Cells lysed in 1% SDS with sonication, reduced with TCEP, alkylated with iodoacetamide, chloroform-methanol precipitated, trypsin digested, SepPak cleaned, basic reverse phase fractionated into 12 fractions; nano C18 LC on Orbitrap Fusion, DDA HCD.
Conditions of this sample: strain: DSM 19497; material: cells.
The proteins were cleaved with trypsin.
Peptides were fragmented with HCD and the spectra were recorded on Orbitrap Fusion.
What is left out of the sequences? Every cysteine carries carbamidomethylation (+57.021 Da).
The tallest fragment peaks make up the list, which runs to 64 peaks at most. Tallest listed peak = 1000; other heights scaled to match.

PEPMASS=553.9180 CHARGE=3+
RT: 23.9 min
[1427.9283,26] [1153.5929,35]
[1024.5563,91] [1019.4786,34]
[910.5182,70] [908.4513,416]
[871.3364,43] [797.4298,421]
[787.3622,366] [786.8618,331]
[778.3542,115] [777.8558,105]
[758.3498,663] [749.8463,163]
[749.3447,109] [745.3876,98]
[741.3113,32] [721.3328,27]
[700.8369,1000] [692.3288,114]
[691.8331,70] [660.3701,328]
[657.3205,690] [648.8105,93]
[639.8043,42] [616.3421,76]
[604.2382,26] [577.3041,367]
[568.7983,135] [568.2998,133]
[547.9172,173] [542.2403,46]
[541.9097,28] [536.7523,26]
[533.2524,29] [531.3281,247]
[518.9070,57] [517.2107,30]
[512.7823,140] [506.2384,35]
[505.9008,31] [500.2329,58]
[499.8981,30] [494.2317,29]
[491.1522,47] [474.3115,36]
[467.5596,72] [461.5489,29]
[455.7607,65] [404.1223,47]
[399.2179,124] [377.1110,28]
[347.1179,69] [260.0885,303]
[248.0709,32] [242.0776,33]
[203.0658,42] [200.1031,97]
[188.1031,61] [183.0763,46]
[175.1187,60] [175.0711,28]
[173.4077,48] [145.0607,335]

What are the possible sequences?
SGN[Deamidated]SCENIHEGSVIR
Estimated confidence: 99%

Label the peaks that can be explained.
145.0607 (b2+); 175.0711 (int N[Deamidated]S-CO); 175.1187 (y1+); 203.0658 (int N[Deamidated]S); 242.0776 (b3-H2O+); 248.0709 (int SC); 260.0885 (b3+); 347.1179 (b4+); 377.1110 (int SCE); 399.2179 (y7++); 404.1223 (int CEN); 455.7607 (y8++); 467.5596 (y12+++); 505.9008 (y13+++); 506.2384 (y13+++ 13C); 512.7823 (y9++); 517.2107 (int CENI); 531.3281 (y5+); 547.9172 (precursor-H2O+++); 568.2998 (y10-H2O++); 568.7983 (y10-H2O++ 13C); 577.3041 (y10++); 648.8105 (y11-NH3++); 657.3205 (y11++); 660.3701 (y6+); 691.8331 (y12-H2O++); 692.3288 (y12-NH3++); 700.8369 (y12++); 749.3447 (y13-H2O++); 749.8463 (y13-H2O++ 13C); 758.3498 (y13++); 777.8558 (y14-H2O++); 778.3542 (y14-NH3++); 786.8618 (y14++); 787.3622 (y14++ 13C); 797.4298 (y7+); 910.5182 (y8+); 1024.5563 (y9+); 1153.5929 (y10+)